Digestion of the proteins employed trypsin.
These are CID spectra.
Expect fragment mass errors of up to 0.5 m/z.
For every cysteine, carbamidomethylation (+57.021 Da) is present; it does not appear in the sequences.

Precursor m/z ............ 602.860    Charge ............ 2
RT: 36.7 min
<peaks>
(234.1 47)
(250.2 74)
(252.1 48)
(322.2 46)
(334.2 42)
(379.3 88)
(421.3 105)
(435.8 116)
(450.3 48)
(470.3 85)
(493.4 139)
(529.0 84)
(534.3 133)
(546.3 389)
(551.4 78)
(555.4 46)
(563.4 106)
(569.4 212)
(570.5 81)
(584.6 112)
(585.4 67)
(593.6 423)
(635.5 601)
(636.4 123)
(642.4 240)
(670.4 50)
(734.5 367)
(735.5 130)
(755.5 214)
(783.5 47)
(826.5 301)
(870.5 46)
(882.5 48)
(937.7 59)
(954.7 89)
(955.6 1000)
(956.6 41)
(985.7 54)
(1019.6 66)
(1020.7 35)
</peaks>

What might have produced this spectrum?
1. IK[Label:13C(6)15N(2)]EAISTIGEK[Label:13C(6)15N(2)] (confident, 99%)

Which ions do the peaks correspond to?
b2+ 250.2
b3+ 379.3
b4+ 450.3
y10++ 546.3
y5+ 555.4
b5+ 563.4
precursor-H2O++ 593.6
y6+ 642.4
b7-NH3+ 734.5
b7-NH3+ isotope 735.5
y7+ 755.5
y8+ 826.5
y9-H2O+ 937.7
y9+ 955.6
y9+ isotope 956.6